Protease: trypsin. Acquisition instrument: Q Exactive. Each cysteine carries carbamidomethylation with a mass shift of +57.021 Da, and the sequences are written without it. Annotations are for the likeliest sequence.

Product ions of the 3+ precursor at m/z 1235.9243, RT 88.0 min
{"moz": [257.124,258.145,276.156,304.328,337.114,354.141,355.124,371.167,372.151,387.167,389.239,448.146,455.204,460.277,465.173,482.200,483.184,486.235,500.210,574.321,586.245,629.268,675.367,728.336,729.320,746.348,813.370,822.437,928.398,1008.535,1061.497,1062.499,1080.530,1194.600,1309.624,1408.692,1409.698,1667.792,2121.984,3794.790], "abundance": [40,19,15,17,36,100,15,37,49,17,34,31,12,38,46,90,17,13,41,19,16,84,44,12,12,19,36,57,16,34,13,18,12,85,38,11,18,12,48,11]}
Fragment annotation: 276.156 [y2 +EK], 389.239 [y3 +L], 460.277 [y4 +A], 574.321 [y5 +N], 675.367 [y6 +T], 822.437 [y7 +F], 1008.535 [y9 +SV], 1194.600 [y11 +GE], 1309.624 [y12 +D], 1408.692 [y13 +V], 1667.792 [y15 +MQ], 2121.984 [y19], 1061.497 [y19 2+], 372.151 [b3 +ENQ], 500.210 [b4 +Q], 746.348 [b6 +FV], 258.145 [y2-H2O], 354.141 [b3-H2O], 355.124 [b3-NH3], 482.200 [b4-H2O], 483.184 [b4-NH3], 629.268 [b5-H2O], 728.336 [b6-H2O], 729.320 [b6-NH3], 257.124 [int(QQ)], 371.167 [int(NQQ)], 455.204 [int(PGHY)], 586.245 [int(PGHYM)], 1409.698 [y13 isotope]
Assignment: ENQQFVSLNQEGPIPGHYMQVDGESVFTNALEK
Est. probability: 0.90
PTMs: none | Molecular formula: C162H245N43O55S | Theoretical neutral mass: 3704.7417 Da | Mass error: +2.5 ppm | Share of listed intensity explained: 80% | Bond coverage: 15 of 32 | Neutral mass: 3704.751 Da